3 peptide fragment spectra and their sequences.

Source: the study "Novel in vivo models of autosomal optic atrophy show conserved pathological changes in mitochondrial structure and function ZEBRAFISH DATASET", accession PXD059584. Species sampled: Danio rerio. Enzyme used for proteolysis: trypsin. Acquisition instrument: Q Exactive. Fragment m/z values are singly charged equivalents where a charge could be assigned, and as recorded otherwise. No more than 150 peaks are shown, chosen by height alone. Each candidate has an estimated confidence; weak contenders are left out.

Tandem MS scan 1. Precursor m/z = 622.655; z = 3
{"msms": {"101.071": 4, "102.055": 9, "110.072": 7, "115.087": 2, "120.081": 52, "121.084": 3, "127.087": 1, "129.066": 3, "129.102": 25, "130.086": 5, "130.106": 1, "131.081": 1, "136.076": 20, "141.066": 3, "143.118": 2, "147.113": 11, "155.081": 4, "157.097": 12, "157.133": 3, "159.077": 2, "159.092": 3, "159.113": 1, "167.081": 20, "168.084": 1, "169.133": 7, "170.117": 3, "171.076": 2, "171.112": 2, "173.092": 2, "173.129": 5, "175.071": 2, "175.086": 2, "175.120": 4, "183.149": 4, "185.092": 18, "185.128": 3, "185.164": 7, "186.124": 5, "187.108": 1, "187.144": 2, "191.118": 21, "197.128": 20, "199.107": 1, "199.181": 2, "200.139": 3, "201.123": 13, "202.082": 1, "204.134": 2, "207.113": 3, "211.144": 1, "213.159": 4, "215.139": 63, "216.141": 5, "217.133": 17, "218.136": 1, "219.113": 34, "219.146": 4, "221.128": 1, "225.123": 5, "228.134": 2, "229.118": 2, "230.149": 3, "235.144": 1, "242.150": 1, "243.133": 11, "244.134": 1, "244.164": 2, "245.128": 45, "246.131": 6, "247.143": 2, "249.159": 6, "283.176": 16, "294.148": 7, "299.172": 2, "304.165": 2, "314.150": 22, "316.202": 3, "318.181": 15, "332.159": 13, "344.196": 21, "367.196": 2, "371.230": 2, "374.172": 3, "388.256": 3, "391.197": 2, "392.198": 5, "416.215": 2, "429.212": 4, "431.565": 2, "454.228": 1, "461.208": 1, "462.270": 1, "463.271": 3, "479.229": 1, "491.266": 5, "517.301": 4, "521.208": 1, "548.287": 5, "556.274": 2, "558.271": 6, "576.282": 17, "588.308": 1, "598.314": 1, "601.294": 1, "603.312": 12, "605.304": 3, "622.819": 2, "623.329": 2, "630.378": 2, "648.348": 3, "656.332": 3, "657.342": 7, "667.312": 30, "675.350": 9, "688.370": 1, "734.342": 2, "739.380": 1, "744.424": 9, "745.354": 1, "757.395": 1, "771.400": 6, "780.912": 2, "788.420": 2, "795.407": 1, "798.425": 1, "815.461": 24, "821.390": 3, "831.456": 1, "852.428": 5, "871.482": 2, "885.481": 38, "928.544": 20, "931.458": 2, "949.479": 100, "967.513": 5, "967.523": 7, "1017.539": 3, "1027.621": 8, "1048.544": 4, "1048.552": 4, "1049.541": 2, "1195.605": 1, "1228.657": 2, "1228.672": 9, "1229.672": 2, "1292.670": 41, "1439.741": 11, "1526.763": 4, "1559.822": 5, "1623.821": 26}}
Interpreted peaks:
147.113,y1
294.148,y2
667.312,y5
795.407,y6
852.428,y7
949.479,y8
1048.552,y9
598.314,y10^2
1292.670,y11
1439.741,y12
1526.763,y13
1623.821,y14
243.133,b2
129.102,y1-18
130.086,y1-17
230.149,y2-64
603.312,y5-64
885.481,y8-64
1228.672,y11-64
1559.822,y14-64
225.123,b2-18
556.274,b5-18
102.055,a1
215.139,a2
283.176,PGK internal
314.150,PSF-18 internal
332.159,PSF internal
344.196,PFV internal
374.172,PFE internal
392.198,FPF internal
429.212,PSFP internal
479.229,SFPF internal
491.266,FPFV internal
521.208,PFEM[Oxidation] internal
576.282,PSFPF internal
675.350,PSFPFV internal
120.081,imm(F)
121.084,imm(F) iso1
130.106,y1-18 iso1
216.141,a2 iso1
244.134,b2 iso1
1229.672,y11-64 iso1
Likeliest peptide: ELPSFPFVPGKPFEM[Oxidation]K
Probability: 99%
PTMs: oxidation on M15; Chemical formula: C90H132N18O23S; Calculated monoisotopic mass: 1864.9433 Da; Source protein: Galectin-3b isoform X1 (lgals3b, A0AC58HM56); Protein's organism: Danio rerio

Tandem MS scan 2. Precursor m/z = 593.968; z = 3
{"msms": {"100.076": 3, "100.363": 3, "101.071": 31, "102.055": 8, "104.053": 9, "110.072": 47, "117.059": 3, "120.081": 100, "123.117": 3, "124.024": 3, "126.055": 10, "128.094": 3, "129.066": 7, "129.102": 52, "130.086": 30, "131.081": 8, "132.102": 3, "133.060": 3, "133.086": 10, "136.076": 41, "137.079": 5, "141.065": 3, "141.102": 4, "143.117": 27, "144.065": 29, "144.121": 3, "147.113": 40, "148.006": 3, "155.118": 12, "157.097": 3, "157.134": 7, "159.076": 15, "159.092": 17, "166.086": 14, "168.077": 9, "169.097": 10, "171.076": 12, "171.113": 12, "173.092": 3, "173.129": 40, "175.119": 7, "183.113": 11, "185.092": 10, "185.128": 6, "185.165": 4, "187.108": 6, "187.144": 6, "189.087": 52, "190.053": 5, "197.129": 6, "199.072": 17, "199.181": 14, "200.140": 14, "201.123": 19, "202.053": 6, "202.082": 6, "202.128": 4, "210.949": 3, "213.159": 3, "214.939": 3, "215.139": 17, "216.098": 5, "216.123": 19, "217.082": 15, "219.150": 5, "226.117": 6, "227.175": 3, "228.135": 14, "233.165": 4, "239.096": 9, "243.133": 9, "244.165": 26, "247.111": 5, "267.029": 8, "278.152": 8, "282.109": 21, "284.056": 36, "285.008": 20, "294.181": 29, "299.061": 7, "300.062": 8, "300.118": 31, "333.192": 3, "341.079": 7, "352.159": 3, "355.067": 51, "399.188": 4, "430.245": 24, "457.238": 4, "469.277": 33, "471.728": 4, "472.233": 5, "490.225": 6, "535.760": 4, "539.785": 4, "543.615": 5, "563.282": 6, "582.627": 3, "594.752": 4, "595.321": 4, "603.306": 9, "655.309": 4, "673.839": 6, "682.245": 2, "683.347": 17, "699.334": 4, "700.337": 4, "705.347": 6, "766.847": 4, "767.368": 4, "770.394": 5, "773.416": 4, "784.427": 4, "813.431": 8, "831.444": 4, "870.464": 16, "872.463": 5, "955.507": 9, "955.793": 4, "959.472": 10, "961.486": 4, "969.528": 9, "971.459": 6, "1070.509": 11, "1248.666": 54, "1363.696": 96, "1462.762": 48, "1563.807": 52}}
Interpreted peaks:
147.113,y1
294.181,y2
197.129,y3^2
539.785,y9^2
1248.666,y11
1363.696,y12
1462.762,y13
1563.807,y14
217.082,b2
129.102,y1-18
130.086,y1-17
673.839,y12-17^2
199.072,b2-18
300.118,b3-18
399.188,b4-18
189.087,a2
101.071,imm(Q)
102.055,imm(E)
120.081,imm(F)
Likeliest peptide: DTTVDGLSRGEQQVFK
Probability: 99%
PTMs: none; Chemical formula: C75H122N22O28; Calculated monoisotopic mass: 1778.8799 Da; Source protein: Trifunctional enzyme subunit alpha, mitochondrial (hadhab, A3KMH5); Protein's organism: Danio rerio

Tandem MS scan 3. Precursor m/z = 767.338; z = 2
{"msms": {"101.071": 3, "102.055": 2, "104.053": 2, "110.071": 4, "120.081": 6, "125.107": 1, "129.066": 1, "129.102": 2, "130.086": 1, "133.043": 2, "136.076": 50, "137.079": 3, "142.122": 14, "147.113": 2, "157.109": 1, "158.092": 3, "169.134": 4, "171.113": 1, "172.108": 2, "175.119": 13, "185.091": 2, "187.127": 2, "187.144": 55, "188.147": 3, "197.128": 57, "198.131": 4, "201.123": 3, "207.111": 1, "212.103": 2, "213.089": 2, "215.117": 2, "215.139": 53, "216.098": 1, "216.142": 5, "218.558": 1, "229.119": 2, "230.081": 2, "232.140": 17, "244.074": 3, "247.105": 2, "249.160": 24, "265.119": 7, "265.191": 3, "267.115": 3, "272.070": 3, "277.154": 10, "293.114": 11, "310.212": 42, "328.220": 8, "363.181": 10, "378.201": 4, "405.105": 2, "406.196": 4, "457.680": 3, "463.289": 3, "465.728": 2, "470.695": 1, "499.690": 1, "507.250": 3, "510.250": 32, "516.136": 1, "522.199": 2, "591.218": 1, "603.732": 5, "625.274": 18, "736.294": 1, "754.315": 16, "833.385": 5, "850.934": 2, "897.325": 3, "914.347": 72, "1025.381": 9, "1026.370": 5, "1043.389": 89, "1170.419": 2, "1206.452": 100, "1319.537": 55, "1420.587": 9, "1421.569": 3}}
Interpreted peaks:
175.119,y1
232.140,y2
363.181,y3
510.250,y4
625.274,y5
754.315,y6
914.347,y7
457.680,y7^2
1043.389,y8
522.199,y8^2
1206.452,y9
603.732,y9^2
1319.537,y10
1420.587,y11
215.139,b2
328.220,b3
157.109,y1-18
158.092,y1-17
897.325,y7-17
1025.381,y8-18
1026.370,y8-17
197.128,b2-18
310.212,b3-18
187.144,a2
249.160,LY-28 internal
265.119,YE-28 internal
277.154,LY internal
293.114,YE internal
378.201,TLY internal
405.105,C[Carbamidomethyl]ED internal
406.196,LYE internal
102.055,imm(E)
104.053,imm(M)
120.081,imm(F)
133.043,imm(C(cam))
136.076,imm(Y)
137.079,imm(Y) iso1
188.147,a2 iso1
198.131,b2-18 iso1
216.142,b2 iso1
Likeliest peptide: ITLYEC[Carbamidomethyl]EDFMGR
Probability: 99%
PTMs: carbamidomethylation on C6; Chemical formula: C66H100N16O22S2; Calculated monoisotopic mass: 1532.6640 Da; Source protein: Beta-crystallin A2 (cryba2b, Q45FX9); Protein's organism: Danio rerio